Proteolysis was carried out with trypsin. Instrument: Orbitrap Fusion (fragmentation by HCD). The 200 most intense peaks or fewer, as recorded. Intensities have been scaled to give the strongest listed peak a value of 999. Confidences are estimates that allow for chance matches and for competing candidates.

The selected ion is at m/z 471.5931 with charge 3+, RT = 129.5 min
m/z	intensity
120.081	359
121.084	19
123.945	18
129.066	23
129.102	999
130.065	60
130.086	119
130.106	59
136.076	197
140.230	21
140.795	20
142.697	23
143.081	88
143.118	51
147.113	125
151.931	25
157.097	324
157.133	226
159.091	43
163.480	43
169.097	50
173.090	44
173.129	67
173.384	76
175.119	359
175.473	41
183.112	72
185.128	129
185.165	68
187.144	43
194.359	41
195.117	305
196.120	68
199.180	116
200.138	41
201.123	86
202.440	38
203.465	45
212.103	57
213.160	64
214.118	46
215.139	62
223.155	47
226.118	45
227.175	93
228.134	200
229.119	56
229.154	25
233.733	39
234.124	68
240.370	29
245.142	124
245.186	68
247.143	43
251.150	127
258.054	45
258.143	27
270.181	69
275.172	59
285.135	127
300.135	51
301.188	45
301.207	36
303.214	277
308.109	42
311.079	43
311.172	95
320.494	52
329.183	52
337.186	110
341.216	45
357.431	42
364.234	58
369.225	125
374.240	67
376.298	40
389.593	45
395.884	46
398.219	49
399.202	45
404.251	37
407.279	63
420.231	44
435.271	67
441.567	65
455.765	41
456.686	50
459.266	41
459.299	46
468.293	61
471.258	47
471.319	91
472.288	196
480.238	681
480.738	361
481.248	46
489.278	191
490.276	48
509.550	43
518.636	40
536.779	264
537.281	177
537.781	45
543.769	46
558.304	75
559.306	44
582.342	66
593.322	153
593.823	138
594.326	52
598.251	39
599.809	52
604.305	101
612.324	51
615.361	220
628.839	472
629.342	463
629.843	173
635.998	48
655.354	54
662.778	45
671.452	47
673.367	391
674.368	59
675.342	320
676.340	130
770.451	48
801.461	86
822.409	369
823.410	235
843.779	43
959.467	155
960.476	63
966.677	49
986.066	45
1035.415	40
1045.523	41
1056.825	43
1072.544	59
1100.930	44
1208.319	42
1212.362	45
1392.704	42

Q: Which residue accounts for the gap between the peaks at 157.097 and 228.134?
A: Delta = 71.037; match: alanine (A) (residue mass 71.037).

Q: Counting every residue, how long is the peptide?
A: A total of 12 residues.

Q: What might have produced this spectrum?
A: [Carbamyl]-IALLHFADGEKR
Assignment confidence: 0.85
Close rivals: something else (0.15)

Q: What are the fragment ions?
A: a1 = 129.102; y8^2 = 480.238; y11^2 = 628.839; y11^2 iso1 = 629.342; y7 = 822.409; y8^2 iso1 = 480.738; y1 = 175.119; F immonium = 120.081; b1 = 157.097; y6 = 675.342; y2 = 303.214; y9^2 = 536.779; y7 iso1 = 823.410; internal-AL-CO = 157.133; b2 = 228.134; y4 = 489.278; y9^2 iso1 = 537.281; y11^2 iso2 = 629.843; y8 = 959.467; y10^2 = 593.322; y10^2 iso1 = 593.823; y6 iso1 = 676.340; internal-AL = 185.128; internal-LH = 251.150; internal-HF = 285.135; y4^2 = 245.142; internal-LL-CO = 199.180; y5 = 604.305; internal-LL = 227.175; internal-ALLH = 435.271; y8 iso1 = 960.476; a1 iso1 = 130.106; y9 = 1072.544; internal-LLH = 364.234; y10^2 iso2 = 594.326; internal-LHF = 398.219; internal-LH-CO = 223.155; y10^3 = 395.884; y9^2 iso2 = 537.781; b3 = 341.216; a2 = 200.138; internal-EK = 258.143; F immonium iso1 = 121.084